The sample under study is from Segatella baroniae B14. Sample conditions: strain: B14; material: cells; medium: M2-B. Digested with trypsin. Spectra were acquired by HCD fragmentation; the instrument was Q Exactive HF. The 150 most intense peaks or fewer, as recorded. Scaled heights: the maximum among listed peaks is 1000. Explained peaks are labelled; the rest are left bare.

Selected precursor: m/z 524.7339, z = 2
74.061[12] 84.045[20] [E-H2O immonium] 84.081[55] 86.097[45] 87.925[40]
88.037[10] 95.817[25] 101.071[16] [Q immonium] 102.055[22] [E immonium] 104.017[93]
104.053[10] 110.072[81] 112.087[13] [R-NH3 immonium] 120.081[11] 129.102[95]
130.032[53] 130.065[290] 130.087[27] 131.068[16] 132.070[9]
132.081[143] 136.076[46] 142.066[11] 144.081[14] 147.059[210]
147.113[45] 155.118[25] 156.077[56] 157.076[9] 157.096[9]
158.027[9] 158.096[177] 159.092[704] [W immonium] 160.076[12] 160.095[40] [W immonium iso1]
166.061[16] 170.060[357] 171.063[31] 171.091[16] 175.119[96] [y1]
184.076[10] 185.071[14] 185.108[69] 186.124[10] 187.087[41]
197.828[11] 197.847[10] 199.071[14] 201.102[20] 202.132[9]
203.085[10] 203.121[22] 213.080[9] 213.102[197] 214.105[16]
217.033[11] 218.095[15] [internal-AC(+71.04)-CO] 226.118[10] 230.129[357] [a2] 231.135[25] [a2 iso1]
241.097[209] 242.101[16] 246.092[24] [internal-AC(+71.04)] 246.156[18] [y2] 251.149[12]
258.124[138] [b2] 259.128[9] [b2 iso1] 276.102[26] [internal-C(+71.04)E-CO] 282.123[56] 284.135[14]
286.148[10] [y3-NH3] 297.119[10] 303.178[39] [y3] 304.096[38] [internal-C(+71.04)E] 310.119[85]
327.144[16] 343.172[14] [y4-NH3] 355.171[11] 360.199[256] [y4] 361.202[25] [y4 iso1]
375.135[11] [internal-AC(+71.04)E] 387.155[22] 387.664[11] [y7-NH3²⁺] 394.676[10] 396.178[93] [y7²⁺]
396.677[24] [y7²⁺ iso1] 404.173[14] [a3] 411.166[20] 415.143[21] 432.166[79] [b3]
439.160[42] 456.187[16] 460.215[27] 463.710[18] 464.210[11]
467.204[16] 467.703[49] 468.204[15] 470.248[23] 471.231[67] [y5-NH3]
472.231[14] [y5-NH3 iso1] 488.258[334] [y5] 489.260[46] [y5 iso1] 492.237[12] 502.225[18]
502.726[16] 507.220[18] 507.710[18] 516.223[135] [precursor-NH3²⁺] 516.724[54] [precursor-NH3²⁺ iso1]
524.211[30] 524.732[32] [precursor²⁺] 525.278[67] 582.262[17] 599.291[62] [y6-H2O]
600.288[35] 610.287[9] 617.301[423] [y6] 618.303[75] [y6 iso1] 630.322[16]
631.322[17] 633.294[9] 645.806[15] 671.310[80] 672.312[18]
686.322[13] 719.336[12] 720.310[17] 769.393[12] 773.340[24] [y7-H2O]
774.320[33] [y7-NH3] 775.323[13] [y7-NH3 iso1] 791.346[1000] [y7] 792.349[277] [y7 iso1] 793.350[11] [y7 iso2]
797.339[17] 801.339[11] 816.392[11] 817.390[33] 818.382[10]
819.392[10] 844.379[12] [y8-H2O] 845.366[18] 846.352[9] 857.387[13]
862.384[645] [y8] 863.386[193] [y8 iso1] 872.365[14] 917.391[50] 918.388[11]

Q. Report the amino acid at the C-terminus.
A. Arginine (R).

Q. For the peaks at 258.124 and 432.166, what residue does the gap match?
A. They sit 174.042 apart, and that matches cysteine (C) with propionamide (residue mass 174.046).

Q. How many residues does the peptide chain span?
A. Residue count: 9.

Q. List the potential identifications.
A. WAC(+71.04)EQGGAR (0.90)

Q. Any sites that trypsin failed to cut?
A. Zero.